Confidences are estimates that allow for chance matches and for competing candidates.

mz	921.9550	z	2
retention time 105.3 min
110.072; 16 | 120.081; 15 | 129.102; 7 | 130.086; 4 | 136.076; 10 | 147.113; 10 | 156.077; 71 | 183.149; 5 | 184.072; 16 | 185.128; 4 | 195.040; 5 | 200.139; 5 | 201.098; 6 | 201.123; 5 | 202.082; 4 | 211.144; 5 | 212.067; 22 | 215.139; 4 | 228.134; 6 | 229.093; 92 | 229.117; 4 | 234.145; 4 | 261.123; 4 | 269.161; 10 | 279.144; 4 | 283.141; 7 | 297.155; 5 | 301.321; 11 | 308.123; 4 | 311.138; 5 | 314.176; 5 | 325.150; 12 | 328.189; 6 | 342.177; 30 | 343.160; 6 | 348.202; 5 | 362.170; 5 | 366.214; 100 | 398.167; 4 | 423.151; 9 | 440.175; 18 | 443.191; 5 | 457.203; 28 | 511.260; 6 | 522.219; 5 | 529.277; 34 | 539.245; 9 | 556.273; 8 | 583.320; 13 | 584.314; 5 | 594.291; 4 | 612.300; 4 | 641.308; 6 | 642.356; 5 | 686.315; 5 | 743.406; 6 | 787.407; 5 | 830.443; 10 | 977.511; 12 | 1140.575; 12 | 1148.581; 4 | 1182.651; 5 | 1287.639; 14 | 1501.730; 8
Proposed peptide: NNIDVFYFSTLYPLH
Probability correct: 99%
Not ruled out: none close
Theoretical neutral mass: 1841.8988 Da; Error: -1.8 ppm; Protein match: AP-1 complex subunit beta-1 (Ap1b1, O35643); Observed mass: 1841.895 Da; Stretches of unproven order: none
Peak annotations: {"y1": 156.08, "y2": 269.16, "y3": 366.21, "y4": 529.28, "y5": 642.36, "y6": 743.41, "y7": 830.44, "y8": 977.51, "y9": 1140.58, "y10": 1287.64, "y12": 1501.73, "b2": 229.09, "b3": 342.18, "b4": 457.20, "b5": 556.27, "y3-H2O": 348.20, "b2-NH3": 212.07, "b3-NH3": 325.15, "b4-NH3": 440.18, "b5-NH3": 539.25, "b6-NH3": 686.32, "a2": 201.10, "internal PL-CO": 183.15, "internal NI-CO": 200.14, "internal ID-CO": 201.12, "internal PL": 211.14, "internal TL": 215.14, "internal NI": 228.13, "internal ID": 229.12, "internal YP": 261.12, "internal FY": 311.14, "internal IDV": 328.19, "internal NID": 343.16, "internal DVF": 362.17, "imm H": 110.07, "imm F": 120.08, "imm Y": 136.08}

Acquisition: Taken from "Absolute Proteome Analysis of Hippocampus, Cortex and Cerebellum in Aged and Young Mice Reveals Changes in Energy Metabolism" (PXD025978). Sample species: Mus musculus. Experimental condition: strain: C57BL/10J; extract: SDS lysate, MED FASP LysC and trypsin digest. Proteolysis was carried out with trypsin. Fragmentation was carried out by HCD, with Q Exactive HF as the instrument.